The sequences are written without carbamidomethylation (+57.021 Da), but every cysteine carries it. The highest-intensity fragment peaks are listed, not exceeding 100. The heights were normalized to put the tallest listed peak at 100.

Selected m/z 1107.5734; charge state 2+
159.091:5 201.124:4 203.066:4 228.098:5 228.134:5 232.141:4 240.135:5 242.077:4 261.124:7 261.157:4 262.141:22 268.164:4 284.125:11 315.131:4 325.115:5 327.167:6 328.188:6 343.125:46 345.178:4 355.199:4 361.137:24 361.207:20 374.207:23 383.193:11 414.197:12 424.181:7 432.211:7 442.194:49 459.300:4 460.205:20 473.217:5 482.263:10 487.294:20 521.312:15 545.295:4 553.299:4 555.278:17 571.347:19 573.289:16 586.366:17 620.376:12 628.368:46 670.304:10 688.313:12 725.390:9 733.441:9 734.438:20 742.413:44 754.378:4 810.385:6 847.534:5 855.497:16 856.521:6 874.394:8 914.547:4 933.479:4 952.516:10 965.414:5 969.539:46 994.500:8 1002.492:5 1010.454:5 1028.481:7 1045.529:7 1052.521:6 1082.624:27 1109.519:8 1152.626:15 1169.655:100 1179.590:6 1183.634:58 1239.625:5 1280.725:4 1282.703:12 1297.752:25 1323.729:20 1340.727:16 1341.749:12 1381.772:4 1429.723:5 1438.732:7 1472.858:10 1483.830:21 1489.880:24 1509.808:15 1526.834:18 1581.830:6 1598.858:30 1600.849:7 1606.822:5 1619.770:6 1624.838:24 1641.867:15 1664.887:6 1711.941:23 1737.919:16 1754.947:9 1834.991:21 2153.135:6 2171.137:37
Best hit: DSGTVLDWK(+43.01)SLNLNGPIVDK
Confidence: 0.90
Competing matches: n/a
Calculated mass: 2213.1328 Da
Error: -0.3 ppm
Matched intensity: 53%
Bond coverage: 15 of 19
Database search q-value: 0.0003
Observed mass: 2213.132 Da
Residues whose order the peaks leave open: D1-S2, G3-T4, P16-I17, D19-K20
Assigned peaks: imm W = 159.091, int(TV) = 201.124, b2+ = 203.066, int(LN) = 228.134, b3-H2O+ = 242.077, y2+ = 262.141, int(GPI) = 268.164, int(VLD) = 328.188, b4-H2O+ = 343.125, int(SGTV) = 345.178, b4+ = 361.137, y3+ = 361.207, a5+ = 432.211, b5-H2O+ = 442.194, b5+ = 460.205, int(DWK(+43.01)) = 473.217, a6+ = 545.295, b6-H2O+ = 555.278, y5+ = 571.347, b6+ = 573.289, y6+ = 628.368, b7-H2O+ = 670.304, b7+ = 688.313, y7-NH3+ = 725.390, y7+ = 742.413, y8+ = 855.497, b8+ = 874.394, y9-NH3+ = 952.516, y9+ = 969.539, y10+ = 1082.624, y11-NH3+ = 1152.626, y11+ = 1169.655, y12-NH3+ = 1323.729, y13-NH3+ = 1509.808, y13+ = 1526.834, y14-NH3+ = 1624.838, y14+ = 1641.867, y15-NH3+ = 1737.919, y15+ = 1754.947

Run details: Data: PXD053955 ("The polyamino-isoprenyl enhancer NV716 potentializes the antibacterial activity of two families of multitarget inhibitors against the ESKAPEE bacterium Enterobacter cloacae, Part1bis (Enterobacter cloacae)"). The origin of the sample is Enterobacter cloacae. Sample conditions: strain: ATCC 23355; material: cell lysate; extract: streptavidin enrichment of click-labelled proteins. Protease: trypsin. The data come from Q Exactive Plus. Charge deconvolution was applied to those fragments whose charge was readable.